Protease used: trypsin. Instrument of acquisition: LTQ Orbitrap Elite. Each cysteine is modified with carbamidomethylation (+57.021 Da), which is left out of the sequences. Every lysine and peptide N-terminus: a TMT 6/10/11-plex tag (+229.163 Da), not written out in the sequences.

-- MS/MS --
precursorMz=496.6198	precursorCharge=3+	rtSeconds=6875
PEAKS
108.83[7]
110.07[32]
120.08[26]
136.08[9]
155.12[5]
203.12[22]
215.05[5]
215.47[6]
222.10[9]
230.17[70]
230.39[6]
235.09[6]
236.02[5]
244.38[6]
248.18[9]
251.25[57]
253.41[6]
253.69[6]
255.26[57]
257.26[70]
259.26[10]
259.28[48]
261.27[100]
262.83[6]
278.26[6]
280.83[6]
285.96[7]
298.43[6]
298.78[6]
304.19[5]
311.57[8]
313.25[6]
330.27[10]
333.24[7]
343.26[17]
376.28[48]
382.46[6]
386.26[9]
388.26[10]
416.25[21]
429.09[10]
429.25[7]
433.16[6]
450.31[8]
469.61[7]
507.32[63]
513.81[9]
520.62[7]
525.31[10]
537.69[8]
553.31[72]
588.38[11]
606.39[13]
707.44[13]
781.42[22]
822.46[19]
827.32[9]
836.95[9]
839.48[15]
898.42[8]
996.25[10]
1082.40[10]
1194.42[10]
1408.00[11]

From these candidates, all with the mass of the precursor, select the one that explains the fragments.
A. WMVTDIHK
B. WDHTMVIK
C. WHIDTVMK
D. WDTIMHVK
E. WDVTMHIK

Answer: C (WHIDTVMK). b and y ion matches: 2 for A, 2 for B, 8 for C, 2 for D and 2 for E.

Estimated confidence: 99%
Fragment matches:
  376.28 y1
  507.32 y2
  606.39 y3
  707.44 y4
  822.46 y5
  416.25 b1
  553.31 b2
  781.42 b4
  588.38 y3-H2O
  388.26 a1
  525.31 a2
  110.07 Imm-H
  230.17 whole tag